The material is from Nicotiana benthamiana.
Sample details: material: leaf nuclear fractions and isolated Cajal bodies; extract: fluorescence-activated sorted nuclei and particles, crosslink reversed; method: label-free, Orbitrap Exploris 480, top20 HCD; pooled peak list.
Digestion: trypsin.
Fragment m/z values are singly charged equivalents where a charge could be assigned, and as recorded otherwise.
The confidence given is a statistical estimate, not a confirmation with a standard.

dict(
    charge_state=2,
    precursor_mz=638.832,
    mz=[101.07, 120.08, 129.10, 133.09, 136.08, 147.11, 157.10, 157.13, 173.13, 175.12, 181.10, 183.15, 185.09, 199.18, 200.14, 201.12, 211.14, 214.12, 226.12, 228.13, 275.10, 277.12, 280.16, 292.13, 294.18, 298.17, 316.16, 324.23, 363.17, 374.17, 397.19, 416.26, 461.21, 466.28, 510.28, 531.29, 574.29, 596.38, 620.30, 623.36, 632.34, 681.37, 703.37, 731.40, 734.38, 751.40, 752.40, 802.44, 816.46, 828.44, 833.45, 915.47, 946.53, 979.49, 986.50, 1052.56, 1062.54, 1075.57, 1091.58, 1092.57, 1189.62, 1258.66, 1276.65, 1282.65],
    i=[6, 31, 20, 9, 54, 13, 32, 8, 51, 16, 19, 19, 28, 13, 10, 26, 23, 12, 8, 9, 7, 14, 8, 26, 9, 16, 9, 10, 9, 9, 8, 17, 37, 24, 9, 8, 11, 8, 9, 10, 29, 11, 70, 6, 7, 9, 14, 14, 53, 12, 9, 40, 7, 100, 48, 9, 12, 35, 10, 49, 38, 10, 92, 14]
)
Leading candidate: SPIM(diox)IATDVAAR
Reliability: 0.90
PTMs: dioxidation on M4; Elemental formula: C53H93N15O19S; Intensity explained: 45%; Bond coverage: 9 of 11; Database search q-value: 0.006
Labelled peaks: 175.12: y1 | 416.26: y4 | 531.29: y5 | 632.34: y6 | 703.37: y7 | 816.46: y8 | 979.49: y9 | 1092.57: y10 | 1189.62: y11 | 185.09: b2 | 298.17: b3 | 461.21: b4 | 574.29: b5 | 280.16: b3-H2O | 157.10: a2 | 1276.65: parent | 374.17: int(PIM(diox))